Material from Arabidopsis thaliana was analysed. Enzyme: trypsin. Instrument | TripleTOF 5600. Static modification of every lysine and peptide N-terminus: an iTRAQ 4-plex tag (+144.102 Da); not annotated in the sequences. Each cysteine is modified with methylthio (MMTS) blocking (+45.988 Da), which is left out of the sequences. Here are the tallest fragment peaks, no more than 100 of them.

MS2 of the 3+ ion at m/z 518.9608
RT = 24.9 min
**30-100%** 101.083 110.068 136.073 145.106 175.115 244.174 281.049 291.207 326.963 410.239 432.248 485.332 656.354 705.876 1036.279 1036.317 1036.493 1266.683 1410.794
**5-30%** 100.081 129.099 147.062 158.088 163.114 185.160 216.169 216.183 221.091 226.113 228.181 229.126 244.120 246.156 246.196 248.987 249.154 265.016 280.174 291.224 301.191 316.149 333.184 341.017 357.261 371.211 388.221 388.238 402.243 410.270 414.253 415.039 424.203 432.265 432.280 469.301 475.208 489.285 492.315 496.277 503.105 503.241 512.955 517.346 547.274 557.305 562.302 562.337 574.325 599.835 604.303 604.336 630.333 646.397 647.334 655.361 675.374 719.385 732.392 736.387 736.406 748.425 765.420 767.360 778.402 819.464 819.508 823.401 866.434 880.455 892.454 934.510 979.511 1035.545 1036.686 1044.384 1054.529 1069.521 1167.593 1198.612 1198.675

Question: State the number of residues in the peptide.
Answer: Residues: 11.

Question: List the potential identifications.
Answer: VLYTDKDVSAR
ID confidence: secure

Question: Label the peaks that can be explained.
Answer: 136.073 (imm. Y), 145.106 (cleaved tag), 158.088 (y1-NH3), 175.115 (y1), 216.183 (a1), 229.126 (y2-NH3), 244.174 (b1), 246.156 (y2), 333.184 (y3), 357.261 (b2), 410.239 (y6²⁺), 414.253 (y4-H2O), 432.248 (y4), 496.277 (b6-NH3²⁺), 512.955 (precursor-H2O³⁺), 547.274 (y5), 562.302 (b7²⁺), 574.325 (int. KDVS), 604.303 (int. TDKD), 647.334 (y10-H2O²⁺), 655.361 (b9²⁺), 656.354 (y10²⁺), 736.406 (b5), 819.464 (y6), 934.510 (y7), 1035.545 (y8), 1198.612 (y9)

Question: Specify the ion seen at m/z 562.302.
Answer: The identity of the m/z 562.302 peak is b7²⁺: the first 7 residues (VLYTDKD), charge 2+.

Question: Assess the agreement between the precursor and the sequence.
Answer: m/z (calc) = 518.9625; error = -3.3 ppm.